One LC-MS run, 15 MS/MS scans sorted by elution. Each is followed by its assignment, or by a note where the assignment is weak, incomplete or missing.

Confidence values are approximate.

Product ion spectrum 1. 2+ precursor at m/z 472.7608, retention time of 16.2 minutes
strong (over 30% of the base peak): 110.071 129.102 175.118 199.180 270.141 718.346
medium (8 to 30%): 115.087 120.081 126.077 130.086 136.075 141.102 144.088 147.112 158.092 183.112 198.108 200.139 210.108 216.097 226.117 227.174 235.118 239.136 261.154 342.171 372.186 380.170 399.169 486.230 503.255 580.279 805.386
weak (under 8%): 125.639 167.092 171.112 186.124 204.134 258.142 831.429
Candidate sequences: {"LLSQNQGGK": "confident, 99%"}
Mods: none
Molecular formula: C39H69N13O14
Cleavages seen: 6 of 8
Interpreted peaks: 129.102: y1-H2O; 199.180: a2; 718.346: y7; 147.112: y1; 130.086: y1-NH3; 503.255: y5; 372.186: y4-NH3; 227.174: b2; 261.154: y3; 486.230: y5-NH3; 831.429: y8; 186.124: y2-H2O; 204.134: y2

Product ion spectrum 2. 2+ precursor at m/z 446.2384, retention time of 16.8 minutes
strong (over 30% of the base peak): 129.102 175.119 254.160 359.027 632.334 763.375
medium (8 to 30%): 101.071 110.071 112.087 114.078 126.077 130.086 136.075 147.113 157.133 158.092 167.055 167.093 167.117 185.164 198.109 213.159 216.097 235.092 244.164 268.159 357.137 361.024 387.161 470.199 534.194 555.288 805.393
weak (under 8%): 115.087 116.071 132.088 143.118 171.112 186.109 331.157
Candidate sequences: {"KMSQLER": "probable, 95%"}
Mods: none
Molecular formula: C36H66N12O12S
Cleavages seen: 3 of 6
Interpreted peaks: 763.375: y6; 632.334: y5; 175.119: y1; 101.071: immonium Q; 158.092: y1-NH3; 112.087: immonium R-NH3

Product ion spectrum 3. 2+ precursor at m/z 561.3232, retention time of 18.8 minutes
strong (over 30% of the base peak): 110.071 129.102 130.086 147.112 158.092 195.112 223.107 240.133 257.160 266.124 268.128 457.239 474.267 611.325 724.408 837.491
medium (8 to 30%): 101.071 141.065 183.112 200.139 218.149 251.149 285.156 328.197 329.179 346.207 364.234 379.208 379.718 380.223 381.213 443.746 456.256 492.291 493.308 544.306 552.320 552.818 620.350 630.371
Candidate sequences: {"[Carbamidomethyl]-QVLLHQQAK": "unlikely, 25%", "other": "likely, 75%"}
Interpreted peaks: 268.128: b2-NH3; 129.102: y1-H2O; 110.071: immonium H; 257.160: a2; 611.325: y5; 837.491: y7; 147.112: y1; 457.239: y4-NH3; 724.408: y6; 158.092: a1; 266.124: internal-HQ; 130.086: y1-NH3; 474.267: y4; 552.818: precursor-H2O++ iso1; 218.149: y2; 381.213: b3-NH3; 200.139: y2-H2O; 456.256: y4-H2O; 552.320: precursor-H2O++; 329.179: y3-NH3; 346.207: y3; 251.149: internal-LH; 364.234: internal-LLH; 101.071: immonium Q; 379.718: b6-H2O++; 630.371: b5-H2O; 285.156: b2; 492.291: internal-LLHQ; 493.308: b4-H2O; 443.746: b7-H2O++; 328.197: y3-H2O; 379.208: internal-LHQ

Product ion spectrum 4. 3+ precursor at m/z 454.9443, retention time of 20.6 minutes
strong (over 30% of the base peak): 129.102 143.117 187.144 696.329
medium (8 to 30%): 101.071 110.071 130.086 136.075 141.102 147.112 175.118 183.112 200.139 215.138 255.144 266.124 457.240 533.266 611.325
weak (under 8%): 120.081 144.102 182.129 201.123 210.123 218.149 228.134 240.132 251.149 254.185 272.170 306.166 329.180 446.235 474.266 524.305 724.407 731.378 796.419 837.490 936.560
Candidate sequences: {"[Carbamidomethyl]-LKQVLLHQQAK": "possible, 50%", "LK[Carbamidomethyl]QVLLHQQAK": "unlikely, 20%", "other": "unlikely, 30%"}
Interpreted peaks for the first candidate: 143.117: a1; 129.102: y1-H2O; 110.071: immonium H; 141.102: b2-H2O++; 611.325: y5; 101.071: immonium Q; 200.139: y2-H2O; 130.086: y1-NH3; 147.112: y1; 457.240: y4-NH3; 266.124: internal-HQ; 724.407: y6; 474.266: y4; 837.490: y7; 524.305: y9-NH3++; 306.166: y5++; 228.134: internal-QV; 218.149: y2; 251.149: internal-LH; 329.180: y3-NH3; 936.560: y8; 201.123: y2-NH3

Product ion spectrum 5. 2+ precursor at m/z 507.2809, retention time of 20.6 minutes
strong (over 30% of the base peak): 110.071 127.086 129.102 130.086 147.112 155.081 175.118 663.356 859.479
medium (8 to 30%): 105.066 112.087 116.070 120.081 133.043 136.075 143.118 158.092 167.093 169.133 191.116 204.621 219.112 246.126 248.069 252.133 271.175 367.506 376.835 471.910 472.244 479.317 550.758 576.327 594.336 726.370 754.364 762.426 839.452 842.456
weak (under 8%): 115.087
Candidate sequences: no confident match

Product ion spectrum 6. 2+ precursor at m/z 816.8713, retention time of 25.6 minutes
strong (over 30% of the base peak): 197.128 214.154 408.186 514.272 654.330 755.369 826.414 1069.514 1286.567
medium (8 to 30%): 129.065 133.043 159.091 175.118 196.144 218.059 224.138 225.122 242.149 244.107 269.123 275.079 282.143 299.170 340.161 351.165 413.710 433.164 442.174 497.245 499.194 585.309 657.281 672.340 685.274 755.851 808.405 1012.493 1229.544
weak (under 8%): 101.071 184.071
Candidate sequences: {"QLGC[Carbamidomethyl]GWAM[Carbamidomethyl]SAPGNAR": "unlikely, 35%", "other": "likely, 65%"}
Interpreted peaks: 514.272: y5; 654.330: y7-H2O; 214.154: a2; 299.170: b3; 175.118: y1; 159.091: immonium W; 497.245: y5-NH3; 225.122: b2-NH3; 585.309: y6; 672.340: y7; 242.149: b2; 133.043: immonium C(cam); 224.138: b2-H2O; 499.194: b5-NH3; 218.059: internal-GC[Carbamidomethyl]; 244.107: internal-GW; 282.143: b3-NH3; 685.274: b6-NH3; 275.079: internal-GC[Carbamidomethyl]G; 269.123: internal-PGN; 340.161: internal-APGN; 442.174: b4-NH3; 101.071: a1

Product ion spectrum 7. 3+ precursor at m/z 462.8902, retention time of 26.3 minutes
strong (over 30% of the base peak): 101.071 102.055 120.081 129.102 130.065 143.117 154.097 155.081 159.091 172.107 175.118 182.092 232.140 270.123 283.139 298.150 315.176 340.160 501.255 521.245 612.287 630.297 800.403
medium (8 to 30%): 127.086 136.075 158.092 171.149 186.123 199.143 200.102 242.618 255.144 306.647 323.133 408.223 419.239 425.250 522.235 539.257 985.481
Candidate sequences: {"TTIC[Carbamidomethyl]NLYTM[Oxidation]PR isolated at M+1": "possible, 40%", "other": "possible, 60%"}
Interpreted peaks: 175.118: y1; 136.075: immonium Y; 158.092: y1-NH3; 255.144: y2-NH3

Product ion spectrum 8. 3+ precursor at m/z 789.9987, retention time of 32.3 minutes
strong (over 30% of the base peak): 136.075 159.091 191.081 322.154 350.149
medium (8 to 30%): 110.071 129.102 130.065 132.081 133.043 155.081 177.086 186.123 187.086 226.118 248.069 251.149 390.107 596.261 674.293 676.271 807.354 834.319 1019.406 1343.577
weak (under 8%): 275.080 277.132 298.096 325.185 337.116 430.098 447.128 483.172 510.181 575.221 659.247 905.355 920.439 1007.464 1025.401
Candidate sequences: {"YWC[Carbamidomethyl]NDGKTPGAVNAC[Carbamidomethyl]HLSC[Carbamidomethyl]SA": "probable, 90%"}
Mods: carbamidomethylation on C3, carbamidomethylation on C15 and carbamidomethylation on C19
Molecular formula: C98H146N30O33S3
Cleavages seen: 9 of 20
Interpreted peaks: 136.075: immonium Y; 322.154: a2; 159.091: immonium W; 350.149: b2; 133.043: immonium C(cam); 110.071: immonium H; 1343.577: y13; 226.118: internal-PGA; 390.107: internal-C[Carbamidomethyl]ND; 674.293: y6; 177.086: y2; 1019.406: y9; 248.069: internal-SC[Carbamidomethyl]; 251.149: internal-HL; 186.123: internal-GK; 155.081: internal-PG; 834.319: y7; 298.096: internal-C[Carbamidomethyl]H; 510.181: b3; 447.128: internal-C[Carbamidomethyl]NDG; 275.080: internal-C[Carbamidomethyl]N; 337.116: y3; 905.355: y8; 1025.401: b8; 325.185: internal-PGAV; 483.172: internal-NAC[Carbamidomethyl]H

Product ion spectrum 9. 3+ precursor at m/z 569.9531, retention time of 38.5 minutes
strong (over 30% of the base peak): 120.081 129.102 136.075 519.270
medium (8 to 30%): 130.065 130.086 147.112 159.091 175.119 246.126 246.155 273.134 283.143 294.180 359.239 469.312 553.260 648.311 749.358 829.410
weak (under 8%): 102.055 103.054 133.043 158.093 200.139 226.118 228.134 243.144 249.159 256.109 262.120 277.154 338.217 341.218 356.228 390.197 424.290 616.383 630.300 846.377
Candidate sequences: {"KNLLFNDNTEC[Carbamidomethyl]LAR": "confident, 99%"}
Mods: carbamidomethylation on C11
Molecular formula: C72H118N22O24S
Cleavages seen: 10 of 13
Interpreted peaks: 120.081: immonium F; 519.270: y4; 175.119: y1; 648.311: y5; 246.155: y2; 749.358: y6; 359.239: y3; 469.312: b4; 133.043: immonium C(cam); 846.377: y7-NH3; 200.139: internal-NL-CO; 356.228: b3; 341.218: internal-NLL; 228.134: internal-NL; 243.144: b2; 616.383: b5; 226.118: b2-NH3; 102.055: immonium E; 262.120: internal-FN; 158.093: y1-NH3; 630.300: y5-H2O; 338.217: b3-H2O

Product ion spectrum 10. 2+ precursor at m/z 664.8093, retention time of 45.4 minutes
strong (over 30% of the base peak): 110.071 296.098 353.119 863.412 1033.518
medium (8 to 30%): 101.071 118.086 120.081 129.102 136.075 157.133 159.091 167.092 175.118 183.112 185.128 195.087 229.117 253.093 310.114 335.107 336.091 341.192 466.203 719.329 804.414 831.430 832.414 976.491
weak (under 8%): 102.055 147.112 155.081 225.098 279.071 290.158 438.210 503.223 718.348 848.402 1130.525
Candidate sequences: {"[Carbamyl]-DHGLPGYNAWR": "unlikely, 30%", "other": "likely, 70%"}
Interpreted peaks: 863.412: y7; 353.119: b3; 110.071: immonium H; 1033.518: y9; 296.098: b2; 175.118: y1; 195.087: internal-HG; 167.092: internal-HG-CO; 976.491: y8; 335.107: b3-H2O; 136.075: immonium Y; 159.091: immonium W; 466.203: b4; 503.223: internal-PGYNA; 155.081: internal-PG; 438.210: a4

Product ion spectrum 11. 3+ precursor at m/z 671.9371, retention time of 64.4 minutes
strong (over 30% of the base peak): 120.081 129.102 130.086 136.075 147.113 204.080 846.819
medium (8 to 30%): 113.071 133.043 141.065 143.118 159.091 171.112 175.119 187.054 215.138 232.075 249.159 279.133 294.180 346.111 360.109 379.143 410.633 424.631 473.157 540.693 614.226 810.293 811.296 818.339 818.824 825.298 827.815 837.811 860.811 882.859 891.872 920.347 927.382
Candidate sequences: {"C[Carbamidomethyl]AFSSQEPYFSYSGAFK + a calcium ion in place of two protons (+37.947 Da) (site open)": "possible, 40%", "other": "possible, 60%"}
Interpreted peaks: 120.081: immonium F; 204.080: a2; 136.075: immonium Y; 129.102: y1-H2O; 130.086: y1-NH3; 147.113: y1; 133.043: a1; 232.075: b2; 891.872: y15++; 882.859: y15-H2O++; 294.180: y2; 818.339: y14++; 379.143: b3; 927.382: y16++

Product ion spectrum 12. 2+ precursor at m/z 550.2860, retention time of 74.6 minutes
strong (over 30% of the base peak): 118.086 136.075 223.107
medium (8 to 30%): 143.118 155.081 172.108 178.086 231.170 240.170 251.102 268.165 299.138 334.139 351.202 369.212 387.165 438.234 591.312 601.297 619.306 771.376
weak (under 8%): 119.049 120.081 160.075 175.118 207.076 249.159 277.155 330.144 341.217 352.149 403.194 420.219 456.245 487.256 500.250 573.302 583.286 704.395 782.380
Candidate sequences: {"SYPGLTSYLV": "likely, 75%", "other": "unlikely, 25%"}
Interpreted peaks: 136.075: immonium Y; 223.107: a2; 118.086: y1; 155.081: internal-PG; 268.165: internal-PGL; 369.212: internal-PGLT; 601.297: b6-H2O; 231.170: y2; 387.165: b4-H2O; 251.102: b2; 334.139: internal-TSY-H2O; 619.306: b6; 591.312: a6; 249.159: internal-YL-CO; 456.245: internal-PGLTS; 500.250: b5-H2O; 352.149: internal-TSY; 330.144: b3-H2O; 277.155: internal-YL

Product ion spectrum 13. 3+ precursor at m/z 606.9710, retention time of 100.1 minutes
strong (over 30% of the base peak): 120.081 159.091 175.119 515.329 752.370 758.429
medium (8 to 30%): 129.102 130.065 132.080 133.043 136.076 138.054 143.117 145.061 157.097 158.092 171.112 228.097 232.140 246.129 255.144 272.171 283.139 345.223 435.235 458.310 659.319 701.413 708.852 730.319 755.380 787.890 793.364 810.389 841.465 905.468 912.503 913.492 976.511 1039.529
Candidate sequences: {"LGN[Deamidated]GVQC[Carbamidomethyl]LAM[Oxidation]GWGLLGR": "probable, 95%"}
Mods: deamidation on N3, carbamidomethylation on C7 and oxidation on M10
Molecular formula: C78H127N23O23S2
Cleavages seen: 11 of 16
Interpreted peaks: 515.329: y5; 758.429: y7; 159.091: immonium W; 175.119: y1; 129.102: internal-GV-CO; 841.465: y8-CH4SO; 345.223: y3; 133.043: immonium C(cam); 912.503: y9-CH4SO; 701.413: y6; 232.140: y2; 905.468: y8; 157.097: internal-GV; 158.092: y1-NH3; 171.112: b2; 143.117: a2; 458.310: y4; 976.511: y9; 730.319: b7

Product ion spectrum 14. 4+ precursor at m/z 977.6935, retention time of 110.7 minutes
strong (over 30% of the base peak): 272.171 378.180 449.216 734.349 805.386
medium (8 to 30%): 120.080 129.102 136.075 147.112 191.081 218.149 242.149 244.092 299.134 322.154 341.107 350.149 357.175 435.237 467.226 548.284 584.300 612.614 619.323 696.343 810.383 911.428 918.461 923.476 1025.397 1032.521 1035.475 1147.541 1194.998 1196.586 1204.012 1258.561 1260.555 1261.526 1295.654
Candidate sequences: {"YWC[Carbamidomethyl]NDGKTPGAVNAC[Carbamidomethyl]H[Carbamidomethyl]LSC[Carbamidomethyl]SALLQDNIADAVAC[Carbamidomethyl]AK": "unlikely, 30%", "other": "likely, 70%"}
Interpreted peaks: 805.386: y8; 449.216: y4; 734.349: y7; 378.180: y3; 1260.555: b22++; 619.323: y6; 1204.012: b21++; 1147.541: y11; 350.149: b2; 136.075: immonium Y; 1032.521: y10; 322.154: a2; 129.102: y1-H2O; 242.149: internal-LQ; 548.284: y5; 357.175: internal-LQD; 918.461: y9; 244.092: internal-QD; 1194.998: b21-H2O++; 218.149: y2; 1258.561: y12-NH3; 147.112: y1

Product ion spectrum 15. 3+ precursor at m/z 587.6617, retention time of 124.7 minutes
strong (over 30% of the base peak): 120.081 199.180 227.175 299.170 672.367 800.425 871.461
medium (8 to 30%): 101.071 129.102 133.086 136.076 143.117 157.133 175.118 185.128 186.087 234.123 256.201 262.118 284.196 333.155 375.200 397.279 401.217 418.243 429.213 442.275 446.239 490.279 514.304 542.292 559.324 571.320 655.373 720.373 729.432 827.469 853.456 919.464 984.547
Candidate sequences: {"[Carbamidomethyl]-ILLANFLAQTEALMR": "likely, 65%", "other": "unlikely, 35%"}
Interpreted peaks: 120.081: immonium F; 299.170: internal-LAN; 446.239: internal-LANF; 143.117: a1; 333.155: internal-ANF; 175.118: y1; 284.196: b2; 729.432: b6; 375.200: internal-NFL; 101.071: immonium Q; 397.279: b3; 919.464: y8; 720.373: y6; 256.201: a2; 490.279: y4

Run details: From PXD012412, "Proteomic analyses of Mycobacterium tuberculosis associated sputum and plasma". The study covers Mycobacterium tuberculosis and Homo sapiens. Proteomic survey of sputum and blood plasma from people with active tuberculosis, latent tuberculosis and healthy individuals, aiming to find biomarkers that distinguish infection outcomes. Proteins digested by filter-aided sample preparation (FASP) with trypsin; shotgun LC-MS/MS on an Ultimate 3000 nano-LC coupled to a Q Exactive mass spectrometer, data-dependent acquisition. Recorded for this sample: extract: FASP tryptic digest. Proteins were digested with trypsin. Acquired on Q Exactive with HCD.